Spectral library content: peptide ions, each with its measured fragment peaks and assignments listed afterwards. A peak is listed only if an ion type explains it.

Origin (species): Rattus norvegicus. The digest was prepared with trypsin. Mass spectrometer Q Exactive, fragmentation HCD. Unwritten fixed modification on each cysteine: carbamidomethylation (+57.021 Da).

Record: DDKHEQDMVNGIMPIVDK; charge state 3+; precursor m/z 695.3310
(147.1127 40) "y1"
(262.1401 28) "y2"
(285.1560 23) "int NGI"
(361.2074 34) "y3"
(434.6755 24) "b7(2+)"
(571.3423 100) "y5"
(702.3842 72) "y6"
(872.4944 44) "y8"
(986.5334 54) "y9"
(999.3801 37) "b8"
Est. probability: 99%

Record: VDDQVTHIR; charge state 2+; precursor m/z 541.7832
(175.1192 100) "y1"
(187.1086 21) "a2"
(215.1026 40) "b2"
(244.0936 25) "int DQ"
(288.2041 18) "y2"
(425.2619 39) "y3"
(526.3098 90) "y4"
(625.3762 85) "y5"
(868.4648 43) "y7"
(983.4899 50) "y8"
Est. probability: 99%

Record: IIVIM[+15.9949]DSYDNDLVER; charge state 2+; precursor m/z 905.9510
(175.1193 20) "y1"
(185.1654 17) "int IV-CO"
(199.1803 54) "a2"
(213.1601 16) "int IV"
(227.1754 100) "b2"
(261.1275 9) "int IM[+15.9949]"
(263.0720 14) "int M[+15.9949]D"
(304.1612 10) "y2"
(326.2447 52) "b3"
(350.1028 6) "int M[+15.9949]DS"
(360.1932 10) "int VIM[+15.9949]"
(376.1551 9) "int IM[+15.9949]D"
(403.2299 6) "y3"
(516.3121 11) "y4"
(631.3428 7) "y5"
(745.3814 21) "y6"
(860.4144 32) "y7"
(1023.4750 27) "y8"
(1110.5061 27) "y9"
(1225.5354 42) "y10"
(1372.5750 32) "y11"
(1421.6523 15) "y12-CH4SO"
(1485.6414 12) "y12"
(1486.6382 13) "y12 iso1"
(1520.7277 9) "y13-CH4SO"
(1584.7070 9) "y13"
Est. probability: 99%

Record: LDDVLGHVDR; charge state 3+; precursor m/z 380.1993
(158.0925 23) "y1-NH3"
(175.1189 100) "y1"
(201.1239 20) "a2"
(308.1714 12) "int LGH"
(330.1292 20) "int DDV"
(352.1604 39) "int HVD"
(389.2142 26) "y3"
(526.2712 16) "y4"
(583.2932 97) "y5"
(696.3781 70) "y6"
Est. probability: 99%

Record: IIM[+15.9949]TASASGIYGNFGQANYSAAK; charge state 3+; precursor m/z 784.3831
(147.1127 21) "y1"
(159.0768 10) "int AS"
(199.1805 36) "a2"
(201.1232 14) "y2-NH3"
(218.1504 17) "y2"
(227.1758 19) "b2"
(249.0913 23) "int M[+15.9949]T"
(289.1877 11) "y3"
(335.1343 20) "int YGN"
(374.2107 16) "b3"
(376.2194 28) "y4"
(528.2828 19) "b5-H2O"
(539.2817 18) "y5"
(546.2989 12) "b5"
(653.3242 26) "y6"
(686.3581 11) "b7-H2O"
(704.3618 12) "b7"
(724.3633 57) "y7"
(830.3975 17) "b9-H2O"
(848.4183 17) "b9"
(852.4136 17) "y8"
(892.4137 12) "y9-NH3"
(909.4409 100) "y9"
(943.4868 11) "b10-H2O"
(1056.5098 29) "y10"
(1210.5392 16) "y12-NH3"
(1227.5767 34) "y12"
(1373.6201 11) "y13-NH3"
(1390.6279 17) "y13"
Est. probability: 99%